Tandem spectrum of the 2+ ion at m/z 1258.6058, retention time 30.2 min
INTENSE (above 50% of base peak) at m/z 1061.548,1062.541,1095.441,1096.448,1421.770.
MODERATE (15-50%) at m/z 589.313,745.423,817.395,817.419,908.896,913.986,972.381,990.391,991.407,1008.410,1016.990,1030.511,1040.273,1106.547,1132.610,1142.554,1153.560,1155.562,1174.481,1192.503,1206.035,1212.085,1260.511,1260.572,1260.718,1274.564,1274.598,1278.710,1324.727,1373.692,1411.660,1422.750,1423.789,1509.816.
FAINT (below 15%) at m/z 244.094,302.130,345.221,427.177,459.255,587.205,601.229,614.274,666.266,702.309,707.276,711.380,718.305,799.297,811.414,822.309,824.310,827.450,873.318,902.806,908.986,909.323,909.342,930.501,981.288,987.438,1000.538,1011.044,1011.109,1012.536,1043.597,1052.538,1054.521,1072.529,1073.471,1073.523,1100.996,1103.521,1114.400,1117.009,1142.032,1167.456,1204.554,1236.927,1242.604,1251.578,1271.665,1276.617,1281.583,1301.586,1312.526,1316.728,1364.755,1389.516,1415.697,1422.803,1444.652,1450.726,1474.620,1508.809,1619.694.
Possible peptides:
#1 SFC(cam)PGGTDSVSPPPSIITQENLGR, probable
PTMs: carbamidomethylation on C3; Molecular formula: C107H170N30O38S; Error: -1.7 ppm; Share of listed intensity explained: 28%; Cleavages seen: 11 of 23; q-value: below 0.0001; Precursor neutral mass: 2515.197 Da; Stretches of unproven order: S1-C3, P4-T7, P13-S15, T18-N21, L22-R24
Assigned peaks: y3 +LGR 345.221; y7 817.419; y8 +I 930.501; y9 +I 1043.597; y12 +PPS 1324.727; y13 +P 1421.770; y13++ 711.380; y14 +S 1508.809; y21++ 1061.548; b7 707.276; b8 +D 822.309; b9 +S 909.342; b10 +V 1008.410; b11 +S 1095.441; b12 +P 1192.503; y21-H2O++ 1052.538; b10-H2O 990.391; b12-H2O 1174.481; b11 M+1 1096.448

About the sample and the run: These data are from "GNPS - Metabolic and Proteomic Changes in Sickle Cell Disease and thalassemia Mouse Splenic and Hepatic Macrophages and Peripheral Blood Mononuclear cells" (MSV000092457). Sampled organism(s): Mus musculus. Conditions of this sample: material: spleen macrophages; health: beta-thalassemia; genotype: Hbbth3/+ (heterozygous beta1/beta2 globin deletion). The digesting enzyme was trypsin. Mass spectrometer used: timsTOF Pro 2.